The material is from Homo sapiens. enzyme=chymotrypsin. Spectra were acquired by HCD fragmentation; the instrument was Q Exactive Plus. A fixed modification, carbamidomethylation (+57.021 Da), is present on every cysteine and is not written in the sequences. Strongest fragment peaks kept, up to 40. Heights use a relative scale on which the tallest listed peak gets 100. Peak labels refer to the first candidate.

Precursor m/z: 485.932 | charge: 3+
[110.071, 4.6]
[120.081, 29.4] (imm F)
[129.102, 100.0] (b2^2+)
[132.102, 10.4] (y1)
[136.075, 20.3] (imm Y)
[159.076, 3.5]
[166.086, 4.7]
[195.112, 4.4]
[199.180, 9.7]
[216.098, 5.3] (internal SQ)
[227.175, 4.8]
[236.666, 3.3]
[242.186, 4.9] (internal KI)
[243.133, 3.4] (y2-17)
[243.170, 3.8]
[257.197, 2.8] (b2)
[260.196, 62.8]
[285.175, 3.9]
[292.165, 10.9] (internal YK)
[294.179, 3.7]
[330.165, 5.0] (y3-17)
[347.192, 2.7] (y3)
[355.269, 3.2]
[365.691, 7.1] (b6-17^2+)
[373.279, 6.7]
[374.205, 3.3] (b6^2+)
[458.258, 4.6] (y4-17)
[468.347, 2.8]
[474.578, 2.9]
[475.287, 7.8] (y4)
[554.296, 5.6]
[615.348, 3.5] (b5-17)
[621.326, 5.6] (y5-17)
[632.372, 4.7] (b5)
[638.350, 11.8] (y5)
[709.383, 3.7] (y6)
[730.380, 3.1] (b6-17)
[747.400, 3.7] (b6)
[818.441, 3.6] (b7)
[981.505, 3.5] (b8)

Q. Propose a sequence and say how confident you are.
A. KKIFDDAYKSQL
Probability correct: 99%
Other contenders: none

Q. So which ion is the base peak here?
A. At m/z 129.102: b2^2+, corresponding to the first 2 residues (KK), charge 2+.

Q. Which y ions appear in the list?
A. y1, y3, y4, y5 and y6.

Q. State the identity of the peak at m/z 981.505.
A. The peak at m/z 981.505 comes from b8, that is, the first 8 residues (KKIFDDAY), charge 1+.